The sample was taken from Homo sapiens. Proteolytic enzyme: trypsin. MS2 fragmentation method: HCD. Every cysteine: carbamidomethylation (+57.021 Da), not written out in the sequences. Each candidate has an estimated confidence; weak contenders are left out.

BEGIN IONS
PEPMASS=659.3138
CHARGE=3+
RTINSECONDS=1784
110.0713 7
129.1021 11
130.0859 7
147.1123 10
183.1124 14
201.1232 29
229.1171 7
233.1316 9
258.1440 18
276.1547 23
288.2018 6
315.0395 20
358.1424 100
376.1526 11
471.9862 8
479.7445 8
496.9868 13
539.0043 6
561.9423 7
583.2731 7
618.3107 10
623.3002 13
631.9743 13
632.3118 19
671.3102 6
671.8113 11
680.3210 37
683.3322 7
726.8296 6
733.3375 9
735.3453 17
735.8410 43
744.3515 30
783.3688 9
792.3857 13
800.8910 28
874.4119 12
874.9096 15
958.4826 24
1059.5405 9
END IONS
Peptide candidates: {"EVM(+15.99)LQNGETPKDLNDEK": "secure"}
Modified residues: oxidation on M3
Formula: C81H134N22O33S
Precursor error: -0.4 ppm
Explained intensity: 77%
Protein match: Chromodomain-helicase-DNA-binding protein 4 (CHD4, Q14839)
Position in protein: 1671-1687
Species: Homo sapiens
Neutral mass: 1974.920 Da
Peak labels: 147.1123 = y1, 276.1547 = y2, 618.3107 = y5, 733.3375 = y6, 958.4826 = y8, 479.7445 = y8²⁺, 623.3002 = y11²⁺, 680.3210 = y12²⁺, 744.3515 = y13²⁺, 800.8910 = y14²⁺, 874.4119 = y15²⁺, 583.2731 = y15³⁺, 229.1171 = b2, 376.1526 = b3, 129.1021 = y1-H2O, 130.0859 = y1-NH3, 258.1440 = y2-H2O, 671.8113 = y12-NH3²⁺, 735.3453 = y13-H2O²⁺, 735.8410 = y13-NH3²⁺, 792.3857 = y14-NH3²⁺, 358.1424 = b3-H2O, 201.1232 = a2, 683.3322 = internal PKDLND, 874.9096 = y15²⁺ iso1